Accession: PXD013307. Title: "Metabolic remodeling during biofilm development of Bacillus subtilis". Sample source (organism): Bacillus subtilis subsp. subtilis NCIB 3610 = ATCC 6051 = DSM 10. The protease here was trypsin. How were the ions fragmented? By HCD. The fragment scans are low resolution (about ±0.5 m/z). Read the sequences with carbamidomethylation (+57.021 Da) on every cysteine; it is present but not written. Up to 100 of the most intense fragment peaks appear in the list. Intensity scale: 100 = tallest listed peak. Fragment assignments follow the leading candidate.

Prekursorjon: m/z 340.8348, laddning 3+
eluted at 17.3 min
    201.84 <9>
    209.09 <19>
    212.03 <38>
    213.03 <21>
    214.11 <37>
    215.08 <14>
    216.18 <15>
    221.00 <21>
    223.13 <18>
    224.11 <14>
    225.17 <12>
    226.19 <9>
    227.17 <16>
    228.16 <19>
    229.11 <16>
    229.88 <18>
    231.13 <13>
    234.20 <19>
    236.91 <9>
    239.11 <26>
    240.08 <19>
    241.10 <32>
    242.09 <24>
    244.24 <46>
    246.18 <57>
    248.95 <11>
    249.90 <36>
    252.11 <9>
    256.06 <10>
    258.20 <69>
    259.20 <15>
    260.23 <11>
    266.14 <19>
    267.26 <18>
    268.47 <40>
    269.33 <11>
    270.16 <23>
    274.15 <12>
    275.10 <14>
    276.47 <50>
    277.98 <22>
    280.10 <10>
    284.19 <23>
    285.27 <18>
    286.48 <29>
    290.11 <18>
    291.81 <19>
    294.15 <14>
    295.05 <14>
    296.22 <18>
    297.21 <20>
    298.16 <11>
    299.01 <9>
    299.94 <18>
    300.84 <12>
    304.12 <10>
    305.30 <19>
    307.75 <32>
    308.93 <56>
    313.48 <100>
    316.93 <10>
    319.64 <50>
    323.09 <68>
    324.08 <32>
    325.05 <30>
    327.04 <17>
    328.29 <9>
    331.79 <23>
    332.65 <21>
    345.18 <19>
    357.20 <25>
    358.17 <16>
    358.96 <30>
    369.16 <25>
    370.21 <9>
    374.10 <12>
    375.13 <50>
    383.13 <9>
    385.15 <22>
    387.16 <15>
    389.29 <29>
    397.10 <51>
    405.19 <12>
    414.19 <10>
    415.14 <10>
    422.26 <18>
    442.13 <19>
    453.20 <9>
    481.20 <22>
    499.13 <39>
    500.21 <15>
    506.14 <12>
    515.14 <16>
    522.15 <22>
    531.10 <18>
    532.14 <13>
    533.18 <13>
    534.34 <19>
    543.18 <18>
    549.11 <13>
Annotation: 214.11 [b2+], 246.18 [y2+], 375.13 [y3+]
Proposed peptides:
- GRVEGM[Oxidation]EAR | 95%
Modified residues: oxidation on M6
Elemental formula: C39H69N15O15S
Matched intensity: 6%
Bonds covered: 3 of 8
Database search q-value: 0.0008
Source protein: Elongation factor G (fusA, P80868)
Order not fixed by the main ion series: G1-R2, V3-M6, A8-R9